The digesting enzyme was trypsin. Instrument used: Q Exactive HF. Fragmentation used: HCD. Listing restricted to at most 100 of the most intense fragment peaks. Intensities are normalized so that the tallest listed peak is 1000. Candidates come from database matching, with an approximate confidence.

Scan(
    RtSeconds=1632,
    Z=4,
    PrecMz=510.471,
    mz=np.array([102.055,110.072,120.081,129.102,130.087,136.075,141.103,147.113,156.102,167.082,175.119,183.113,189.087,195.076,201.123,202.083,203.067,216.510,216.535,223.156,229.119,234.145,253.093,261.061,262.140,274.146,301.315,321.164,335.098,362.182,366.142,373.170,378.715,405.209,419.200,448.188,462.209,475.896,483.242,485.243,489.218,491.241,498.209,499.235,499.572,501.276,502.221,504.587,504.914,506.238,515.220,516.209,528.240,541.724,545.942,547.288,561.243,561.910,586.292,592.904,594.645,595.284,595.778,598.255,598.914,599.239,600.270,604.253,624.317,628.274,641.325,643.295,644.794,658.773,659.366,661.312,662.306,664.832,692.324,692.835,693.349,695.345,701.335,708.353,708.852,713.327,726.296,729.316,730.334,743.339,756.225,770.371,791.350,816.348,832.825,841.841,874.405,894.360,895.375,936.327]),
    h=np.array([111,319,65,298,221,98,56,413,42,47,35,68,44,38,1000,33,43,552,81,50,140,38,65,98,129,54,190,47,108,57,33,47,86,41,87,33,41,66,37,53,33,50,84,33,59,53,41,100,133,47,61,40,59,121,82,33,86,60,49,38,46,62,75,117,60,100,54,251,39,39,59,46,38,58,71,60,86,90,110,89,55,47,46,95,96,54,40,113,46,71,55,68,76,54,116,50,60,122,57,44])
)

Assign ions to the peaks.
* 147.113 = y1+
* 262.140 = y2+
* 547.288 = y4+
* 274.146 = y4++
* 662.306 = y5+
* 791.350 = y6+
* 894.360 = y7+
* 498.209 = y8++
* 541.724 = y9++
* 599.239 = y10++
* 561.243 = y14+++
* 604.253 = y15+++
* 229.119 = b2+
* 743.339 = b6+
* 129.102 = y1-H2O+
* 130.087 = y1-NH3+
* 373.170 = y3-H2O+
* 726.296 = b6-NH3+
* 816.348 = b14-NH3++
* 201.123 = a2+
* 515.220 = internal EDRN
* 516.209 = internal DRED
* 102.055 = imm E

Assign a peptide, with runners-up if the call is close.
DLEDRNVDSTCEDREDK [99%]
Apparently also in the isolation window: NSMRATVELHEDK (3+, m/z 510.58): b2+ 202.083, y4+ 528.240, y5+ 641.325, b6+ 661.312, y6+ 770.371